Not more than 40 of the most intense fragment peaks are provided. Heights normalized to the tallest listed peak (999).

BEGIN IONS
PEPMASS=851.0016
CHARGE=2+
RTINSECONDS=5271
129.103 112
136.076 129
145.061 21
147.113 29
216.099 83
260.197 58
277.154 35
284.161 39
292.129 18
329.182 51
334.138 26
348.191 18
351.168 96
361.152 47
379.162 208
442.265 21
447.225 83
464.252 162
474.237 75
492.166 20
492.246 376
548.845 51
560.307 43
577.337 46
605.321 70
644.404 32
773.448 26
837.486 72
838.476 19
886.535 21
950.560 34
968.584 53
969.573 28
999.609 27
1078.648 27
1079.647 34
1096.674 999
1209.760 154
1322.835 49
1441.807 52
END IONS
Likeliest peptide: SGAYLIPLLERLDLK [99%]
Chemical formula: C79H133N19O22; Calculated mass: 1699.9873 Da; Precursor error: +0.8 ppm; Share of listed intensity explained: 81%; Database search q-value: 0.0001; Protein match: Probable ATP-dependent RNA helicase DDX6 (Ddx6, P54823); Location: 147-161; Species: Mus musculus; Stretches of unproven order: S1-G2, P7-L8, R11-D13
Annotated peaks:
- y1, 147.11
- y2, 260.20
- y5, 644.40
- y6, 773.45
- y7, 886.54
- y9, 1096.67
- y9++, 548.85
- y10, 1209.76
- y11, 1322.84
- b2, 145.06
- b3, 216.10
- b4, 379.16
- b5, 492.25
- b13, 1441.81
- y1-H2O, 129.10
- y9-NH3, 1079.65
- b4-H2O, 361.15
- b5-H2O, 474.24
- a4, 351.17
- a5, 464.25
- int. YL, 277.15
- int. GAY, 292.13
- int. AYL, 348.19
- imm(Y), 136.08

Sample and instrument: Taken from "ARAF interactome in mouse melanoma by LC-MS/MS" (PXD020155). Sample from Mus musculus. Sample conditions: strain: NRAS-mutated mouse melanoma cells; material: cultured melanoma cells; medium: HAM F-12 with 10% fetal bovine serum; extract: anti-ARAF immunoprecipitation, on-bead tryptic digest. For digestion, trypsin was used. Acquired on Q Exactive HF-X with HCD.